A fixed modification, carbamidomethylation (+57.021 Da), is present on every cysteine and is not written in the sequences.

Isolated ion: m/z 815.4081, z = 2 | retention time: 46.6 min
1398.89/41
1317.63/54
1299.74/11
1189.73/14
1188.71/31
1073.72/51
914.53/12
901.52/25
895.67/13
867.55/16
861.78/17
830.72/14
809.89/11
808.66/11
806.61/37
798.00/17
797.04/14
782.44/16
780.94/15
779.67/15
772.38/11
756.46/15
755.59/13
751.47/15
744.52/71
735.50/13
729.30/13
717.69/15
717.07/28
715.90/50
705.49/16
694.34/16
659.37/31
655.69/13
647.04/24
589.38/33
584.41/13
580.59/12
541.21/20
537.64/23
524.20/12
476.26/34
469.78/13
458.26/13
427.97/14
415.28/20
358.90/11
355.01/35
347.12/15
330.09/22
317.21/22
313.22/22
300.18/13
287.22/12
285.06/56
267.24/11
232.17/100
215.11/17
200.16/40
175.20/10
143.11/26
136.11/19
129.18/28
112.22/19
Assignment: AAGLEDGDALKLEDGR
Estimated confidence: 99%
Calculated monoisotopic mass: 1628.8006 Da | Bonds covered: 11 of 15 | Taxon: Methylorubrum extorquens | Stretches of unproven order: G7-D8, A9-K11
What each peak is:
1398.89/41 "b14"
1317.63/54 "y12"
1299.74/11 "?"
1189.73/14 "y11 isotope"
1188.71/31 "y11"
1073.72/51 "y10"
914.53/12 "?"
901.52/25 "y8"
895.67/13 "?"
867.55/16 "?"
861.78/17 "?"
830.72/14 "?"
809.89/11 "?"
808.66/11 "?"
806.61/37 "prec-H2O 2+"
798.00/17 "?"
797.04/14 "?"
782.44/16 "b9-H2O"
780.94/15 "?"
779.67/15 "?"
772.38/11 "a9"
756.46/15 "?"
755.59/13 "?"
751.47/15 "?"
744.52/71 "y14 2+"
735.50/13 "?"
729.30/13 "b8"
717.69/15 "?"
717.07/28 "?"
715.90/50 "y13 2+"
705.49/16 "?"
694.34/16 "?"
659.37/31 "y12 2+"
655.69/13 "?"
647.04/24 "?"
589.38/33 "y5"
584.41/13 "?"
580.59/12 "?"
541.21/20 "?"
537.64/23 "?"
524.20/12 "?"
476.26/34 "y4"
469.78/13 "?"
458.26/13 "y4-H2O"
427.97/14 "?"
415.28/20 "?"
358.90/11 "?"
355.01/35 "?"
347.12/15 "y3"
330.09/22 "y3-NH3"
317.21/22 "?"
313.22/22 "b4"
300.18/13 "?"
287.22/12 "?"
285.06/56 "?"
267.24/11 "?"
232.17/100 "y2"
215.11/17 "y2-NH3"
200.16/40 "b3"
175.20/10 "y1"
143.11/26 "b2"
136.11/19 "?"
129.18/28 "?"
112.22/19 "?"

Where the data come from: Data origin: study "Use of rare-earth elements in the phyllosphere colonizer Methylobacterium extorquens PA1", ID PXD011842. Biological source: Methylorubrum extorquens PA1. Recorded for this sample: strain: PA1; material: bacterial cells. Proteins were cut into peptides with trypsin. Acquisition: HCD on Orbitrap Fusion. The fragment scans are low resolution (about ±0.5 m/z).